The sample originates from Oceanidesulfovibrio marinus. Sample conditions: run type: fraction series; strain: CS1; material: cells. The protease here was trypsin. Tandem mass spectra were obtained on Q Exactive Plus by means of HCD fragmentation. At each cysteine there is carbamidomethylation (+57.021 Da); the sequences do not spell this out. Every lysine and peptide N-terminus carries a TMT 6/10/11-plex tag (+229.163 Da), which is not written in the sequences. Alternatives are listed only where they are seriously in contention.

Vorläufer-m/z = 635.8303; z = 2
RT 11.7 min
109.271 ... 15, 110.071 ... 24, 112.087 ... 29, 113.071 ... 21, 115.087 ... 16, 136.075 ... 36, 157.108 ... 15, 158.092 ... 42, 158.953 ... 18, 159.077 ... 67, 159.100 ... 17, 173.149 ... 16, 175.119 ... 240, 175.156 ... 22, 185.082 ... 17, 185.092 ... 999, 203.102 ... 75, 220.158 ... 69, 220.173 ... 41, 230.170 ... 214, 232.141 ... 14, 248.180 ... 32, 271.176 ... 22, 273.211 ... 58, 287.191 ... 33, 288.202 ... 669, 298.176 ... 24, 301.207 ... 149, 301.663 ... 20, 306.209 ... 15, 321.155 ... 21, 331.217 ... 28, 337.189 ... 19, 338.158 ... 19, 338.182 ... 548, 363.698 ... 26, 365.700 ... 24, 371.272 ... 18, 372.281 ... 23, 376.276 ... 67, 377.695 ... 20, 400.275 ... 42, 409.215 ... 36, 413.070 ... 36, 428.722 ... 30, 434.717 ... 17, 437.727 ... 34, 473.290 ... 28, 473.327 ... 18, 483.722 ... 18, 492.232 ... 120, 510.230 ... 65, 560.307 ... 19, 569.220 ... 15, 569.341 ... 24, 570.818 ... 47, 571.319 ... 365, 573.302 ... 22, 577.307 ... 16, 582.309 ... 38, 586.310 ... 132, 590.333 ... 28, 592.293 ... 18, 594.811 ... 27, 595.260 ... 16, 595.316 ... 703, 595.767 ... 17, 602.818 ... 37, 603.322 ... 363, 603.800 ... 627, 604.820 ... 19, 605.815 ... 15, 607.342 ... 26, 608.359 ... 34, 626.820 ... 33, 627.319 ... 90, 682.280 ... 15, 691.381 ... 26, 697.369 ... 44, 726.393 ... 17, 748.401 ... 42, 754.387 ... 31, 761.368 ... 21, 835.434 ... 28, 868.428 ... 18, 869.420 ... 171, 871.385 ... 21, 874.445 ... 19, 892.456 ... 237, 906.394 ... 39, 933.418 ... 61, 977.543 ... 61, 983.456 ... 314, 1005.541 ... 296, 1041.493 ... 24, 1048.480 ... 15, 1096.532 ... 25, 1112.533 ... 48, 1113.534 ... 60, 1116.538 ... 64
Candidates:
1. GICGHNDLR [99%]
PTMs: only the fixed ones | Monoisotopic mass: 1269.6451 Da | Precursor error: +0.7 ppm | Share of listed intensity explained: 24% | Protein: Acetate kinase (ackA, A0A6P1ZHA9) | Protein positions: 283-291 | Protein's organism: Oceanidesulfovibrio marinus
Fragment matches: [(288.202, "y2"), (983.456, "b7"), (175.119, "y1"), (230.170, "whole tag"), (492.232, "b7(2+)"), (627.319, "parent-17(2+)"), (158.092, "y1-17"), (400.275, "b2"), (626.820, "parent-18(2+)"), (287.191, "b1"), (754.387, "b5"), (112.087, "immonium R-17"), (1096.532, "b8"), (110.071, "immonium H"), (372.281, "a2"), (271.176, "y2-17"), (871.385, "y7"), (377.695, "b5(2+)"), (560.307, "b3"), (483.722, "b7-17(2+)"), (868.428, "b6"), (726.393, "a5"), (434.717, "b6(2+)"), (157.108, "y1-18")]